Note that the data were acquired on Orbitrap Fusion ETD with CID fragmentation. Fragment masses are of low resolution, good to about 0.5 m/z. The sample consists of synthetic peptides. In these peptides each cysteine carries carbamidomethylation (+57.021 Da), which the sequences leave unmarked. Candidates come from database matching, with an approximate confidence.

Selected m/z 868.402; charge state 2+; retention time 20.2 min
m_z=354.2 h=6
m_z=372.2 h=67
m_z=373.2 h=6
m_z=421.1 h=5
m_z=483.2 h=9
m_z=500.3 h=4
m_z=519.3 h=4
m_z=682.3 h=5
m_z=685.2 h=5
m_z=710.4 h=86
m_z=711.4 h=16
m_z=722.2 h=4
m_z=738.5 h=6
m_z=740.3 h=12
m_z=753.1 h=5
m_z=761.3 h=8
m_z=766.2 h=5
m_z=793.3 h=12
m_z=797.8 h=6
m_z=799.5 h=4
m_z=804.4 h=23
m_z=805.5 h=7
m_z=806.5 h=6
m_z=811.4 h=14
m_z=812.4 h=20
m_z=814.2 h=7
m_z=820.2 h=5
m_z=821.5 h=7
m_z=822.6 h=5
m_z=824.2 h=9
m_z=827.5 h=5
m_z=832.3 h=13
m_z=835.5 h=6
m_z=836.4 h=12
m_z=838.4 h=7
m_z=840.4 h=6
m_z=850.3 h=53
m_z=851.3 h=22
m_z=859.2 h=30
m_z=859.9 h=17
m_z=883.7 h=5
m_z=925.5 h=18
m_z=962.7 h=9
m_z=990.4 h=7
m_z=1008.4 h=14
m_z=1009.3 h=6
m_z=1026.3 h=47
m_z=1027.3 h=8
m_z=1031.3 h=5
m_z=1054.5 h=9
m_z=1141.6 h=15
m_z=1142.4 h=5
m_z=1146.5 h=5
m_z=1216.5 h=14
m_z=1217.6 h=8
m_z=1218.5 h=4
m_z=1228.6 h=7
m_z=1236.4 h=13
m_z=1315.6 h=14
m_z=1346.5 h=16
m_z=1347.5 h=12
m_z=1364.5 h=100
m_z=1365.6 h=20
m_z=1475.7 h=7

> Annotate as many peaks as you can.
1364.5 = b12+, 710.4 = y6+, 372.2 = y3+, 1026.3 = b9+, 859.2 = prec-H2O++, 1365.6 = b12+ isotope, 925.5 = y8+, 711.4 = y6+ isotope, 1346.5 = b12-H2O+, 1141.6 = y10+, 1008.4 = b9-H2O+, 1315.6 = y12+, 1236.4 = b11+, 483.2 = y4-NH3+, 1054.5 = y9+, 1027.3 = b9+ isotope, 1475.7 = y13+, 1228.6 = y11+, 838.4 = y7+, 373.2 = y3+ isotope, 354.2 = y3-H2O+, 738.5 = y13++, 682.3 = b6+, 1142.4 = y10+ isotope, 421.1 = b3+, 500.3 = y4+

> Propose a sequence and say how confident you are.
PYCSSSESQPLQPQK (99%)

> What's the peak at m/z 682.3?
Identity of m/z 682.3: b6+ - the first 6 residues (PYCSSS), charge 1+.

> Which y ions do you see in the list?
y3, y4, y6, y7, y8, y9, y10, y11, y12 and y13.

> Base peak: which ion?
You are looking at b12+ at m/z 1364.5, which corresponds to the first 12 residues (PYCSSSESQPLQ), charge 1+.